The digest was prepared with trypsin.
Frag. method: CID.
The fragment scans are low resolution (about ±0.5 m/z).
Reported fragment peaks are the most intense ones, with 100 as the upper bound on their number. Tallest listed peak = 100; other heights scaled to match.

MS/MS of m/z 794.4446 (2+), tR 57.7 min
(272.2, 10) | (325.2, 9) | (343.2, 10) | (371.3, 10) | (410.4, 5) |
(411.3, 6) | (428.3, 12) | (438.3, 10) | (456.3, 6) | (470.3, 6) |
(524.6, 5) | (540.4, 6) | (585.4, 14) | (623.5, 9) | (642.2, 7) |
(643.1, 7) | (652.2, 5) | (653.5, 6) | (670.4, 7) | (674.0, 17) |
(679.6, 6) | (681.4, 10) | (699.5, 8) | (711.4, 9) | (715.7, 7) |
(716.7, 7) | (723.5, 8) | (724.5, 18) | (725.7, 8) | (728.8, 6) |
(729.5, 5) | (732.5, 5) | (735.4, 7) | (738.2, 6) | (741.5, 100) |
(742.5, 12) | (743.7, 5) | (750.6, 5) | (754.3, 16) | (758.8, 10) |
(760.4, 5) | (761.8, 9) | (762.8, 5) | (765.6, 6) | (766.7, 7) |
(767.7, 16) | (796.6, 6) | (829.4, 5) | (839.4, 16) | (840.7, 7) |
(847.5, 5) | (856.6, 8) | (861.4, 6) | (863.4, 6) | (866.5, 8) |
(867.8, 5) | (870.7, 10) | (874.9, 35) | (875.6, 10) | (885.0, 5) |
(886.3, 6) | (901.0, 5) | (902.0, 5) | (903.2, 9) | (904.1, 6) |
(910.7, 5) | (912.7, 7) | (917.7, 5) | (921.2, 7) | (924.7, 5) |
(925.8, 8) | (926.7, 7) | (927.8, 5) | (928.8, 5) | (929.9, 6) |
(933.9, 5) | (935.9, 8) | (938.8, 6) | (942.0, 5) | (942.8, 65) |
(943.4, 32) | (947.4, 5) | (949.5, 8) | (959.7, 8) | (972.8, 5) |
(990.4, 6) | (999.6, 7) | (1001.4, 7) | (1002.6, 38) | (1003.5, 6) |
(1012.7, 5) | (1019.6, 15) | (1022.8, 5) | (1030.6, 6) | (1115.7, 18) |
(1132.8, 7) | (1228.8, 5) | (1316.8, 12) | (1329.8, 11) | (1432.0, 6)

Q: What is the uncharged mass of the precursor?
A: 1586.875 Da = 2 × (m/z − 1.00728).

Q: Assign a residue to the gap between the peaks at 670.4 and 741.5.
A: The observed gap, 71.1, agrees with the residue mass of alanine (A), 71.0.

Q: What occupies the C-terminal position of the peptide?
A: R = arginine.

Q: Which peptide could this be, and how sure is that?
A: IQTLIYDALERPR
P(correct): 99%

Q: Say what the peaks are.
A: y2 at 272.2 | b3-H2O at 325.2 | b3 at 343.2 | y6²⁺ at 371.3 | y3-H2O at 410.4 | y3-NH3 at 411.3 | y3 at 428.3 | b4-H2O at 438.3 | b4 at 456.3 | y4-NH3 at 540.4 | y10²⁺ at 623.5 | y5-NH3 at 653.5 | y5 at 670.4 | y11²⁺ at 674.0 | y6-H2O at 723.5 | y6-NH3 at 724.5 | y6-NH3 M+1 at 725.7 | b6 at 732.5 | y6 at 741.5 | y6 M+1 at 742.5 | b7-H2O at 829.4 | b7 at 847.5 | y8-NH3 at 1002.6 | y8-NH3 M+1 at 1003.5 | y8 at 1019.6 | y9-NH3 at 1115.7 | y10-NH3 at 1228.8 | b11 at 1316.8 | y11-NH3 at 1329.8